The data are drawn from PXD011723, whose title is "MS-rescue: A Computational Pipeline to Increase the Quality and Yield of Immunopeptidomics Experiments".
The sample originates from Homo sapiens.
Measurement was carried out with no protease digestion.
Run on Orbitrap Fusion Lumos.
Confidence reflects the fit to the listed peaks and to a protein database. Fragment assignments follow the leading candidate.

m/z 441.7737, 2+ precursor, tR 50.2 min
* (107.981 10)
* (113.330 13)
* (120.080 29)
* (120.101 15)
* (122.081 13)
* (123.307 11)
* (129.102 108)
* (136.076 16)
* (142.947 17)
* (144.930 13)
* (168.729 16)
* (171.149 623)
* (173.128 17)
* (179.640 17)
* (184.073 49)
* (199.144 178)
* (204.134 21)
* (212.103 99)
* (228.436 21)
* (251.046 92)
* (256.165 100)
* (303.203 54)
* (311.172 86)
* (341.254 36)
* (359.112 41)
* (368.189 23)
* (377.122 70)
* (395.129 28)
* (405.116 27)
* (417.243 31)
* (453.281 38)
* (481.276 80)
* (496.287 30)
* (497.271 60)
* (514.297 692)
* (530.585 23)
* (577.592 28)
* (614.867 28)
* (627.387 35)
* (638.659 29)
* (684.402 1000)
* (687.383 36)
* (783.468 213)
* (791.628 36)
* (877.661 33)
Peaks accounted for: 204.134 [y2 +GK], 303.203 [y3 +V], 417.243 [y4 +N], 514.297 [y5 +P], 627.387 [y6 +L], 684.402 [y7 +G], 783.468 [y8 +V], 199.144 [b2 +VV], 256.165 [b3 +G], 129.102 [y1-H2O], 497.271 [y5-NH3], 171.149 [a2], 212.103 [int PN], 311.172 [int PNV], 368.189 [int PNVG]
Match: VVGLPNVGK
Assignment confidence: firm
Modified residues: none | Monoisotopic mass: 881.5335 Da | Precursor error: -0.7 ppm | Explained intensity: 78% | Cleavages seen: 7 of 8 | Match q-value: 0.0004 | Organism: Homo sapiens | Precursor neutral mass: 881.533 Da | Order taken from the database: G8-K9